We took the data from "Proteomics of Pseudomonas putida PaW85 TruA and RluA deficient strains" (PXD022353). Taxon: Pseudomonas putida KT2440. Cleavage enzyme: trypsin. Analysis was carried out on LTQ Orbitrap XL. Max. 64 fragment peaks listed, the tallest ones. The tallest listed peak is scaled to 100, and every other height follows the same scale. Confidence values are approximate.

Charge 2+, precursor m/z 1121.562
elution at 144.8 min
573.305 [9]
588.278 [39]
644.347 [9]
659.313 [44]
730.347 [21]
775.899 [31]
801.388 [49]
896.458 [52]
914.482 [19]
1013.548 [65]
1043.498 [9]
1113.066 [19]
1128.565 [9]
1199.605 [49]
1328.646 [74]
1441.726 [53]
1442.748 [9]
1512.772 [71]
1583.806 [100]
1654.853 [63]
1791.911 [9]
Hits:
  TYSVHAAALEADGQALAAAQQR: 0.99
Modified residues: none
Bond coverage: 11 of 21
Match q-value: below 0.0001
Neutral mass: 2241.109 Da
Marked peaks: {"573.305": "y5", "588.278": "b5", "644.347": "y6", "659.313": "b6", "730.347": "b7", "801.388": "b8", "896.458": "y18^2", "914.482": "b9", "1013.548": "y10", "1043.498": "b10", "1113.066": "p-NH3^2", "1128.565": "y11", "1199.605": "y12", "1328.646": "y13", "1441.726": "y14", "1512.772": "y15", "1583.806": "y16", "1654.853": "y17", "1791.911": "y18"}